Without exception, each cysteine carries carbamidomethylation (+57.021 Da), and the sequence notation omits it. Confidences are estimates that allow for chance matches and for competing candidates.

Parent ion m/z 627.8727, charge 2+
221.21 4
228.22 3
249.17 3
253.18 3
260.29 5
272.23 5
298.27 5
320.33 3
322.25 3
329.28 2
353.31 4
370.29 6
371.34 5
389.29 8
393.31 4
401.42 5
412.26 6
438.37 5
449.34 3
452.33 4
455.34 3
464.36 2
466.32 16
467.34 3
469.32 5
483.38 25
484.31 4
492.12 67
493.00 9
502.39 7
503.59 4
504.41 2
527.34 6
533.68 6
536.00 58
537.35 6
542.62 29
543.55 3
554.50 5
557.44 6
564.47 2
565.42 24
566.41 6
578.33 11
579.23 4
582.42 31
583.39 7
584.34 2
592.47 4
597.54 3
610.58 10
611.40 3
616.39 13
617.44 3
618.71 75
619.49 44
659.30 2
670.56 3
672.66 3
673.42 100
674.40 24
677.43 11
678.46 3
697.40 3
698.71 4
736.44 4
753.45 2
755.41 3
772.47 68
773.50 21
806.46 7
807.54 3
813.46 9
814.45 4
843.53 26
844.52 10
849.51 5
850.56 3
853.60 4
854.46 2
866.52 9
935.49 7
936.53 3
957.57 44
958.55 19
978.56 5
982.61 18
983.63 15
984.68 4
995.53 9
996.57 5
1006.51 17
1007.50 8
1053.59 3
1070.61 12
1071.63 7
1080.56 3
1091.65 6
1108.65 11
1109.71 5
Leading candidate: ALLNAVGNLELK - 99%
Theoretical neutral mass: 1253.7343 Da
Intensity explained: 61%
Cleavages seen: 10 of 11
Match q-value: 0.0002
Protein match: Alpha-1,4 glucan phosphorylase (KP509_11G073600, A0A8T2TR40)
Position in protein: 167-178
Neutral mass: 1253.731 Da
Order not shown by the fragments: A1-L2
Fragment matches:
260.29,y2
298.27,b3
389.29,y3
412.26,b4
455.34,a5
466.32,b5-NH3
467.34,b5-NH3 M+1
483.38,b5
502.39,y4
536.00,y10++
564.47,b6-H2O
565.42,b6-NH3
566.41,b6-NH3 M+1
582.42,b6
583.39,b6 M+1
616.39,y5
617.44,y5 M+1
618.71,prec-H2O++
673.42,y6
674.40,y6 M+1
736.44,b8-NH3
753.45,b8
772.47,y7
773.50,y7 M+1
843.53,y8
844.52,y8 M+1
849.51,b9-NH3
850.56,b9-NH3 M+1
866.52,b9
957.57,y9
958.55,y9 M+1
978.56,b10-NH3
995.53,b10
996.57,b10 M+1
1053.59,y10-NH3
1070.61,y10
1071.63,y10 M+1
1091.65,b11-NH3
1108.65,b11
1109.71,b11 M+1

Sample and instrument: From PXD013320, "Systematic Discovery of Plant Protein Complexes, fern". Sample source (organism): Ceratopteris richardii. The protease used was trypsin. MS used: Orbitrap Fusion. Fragment m/z values are accurate only to about 0.5.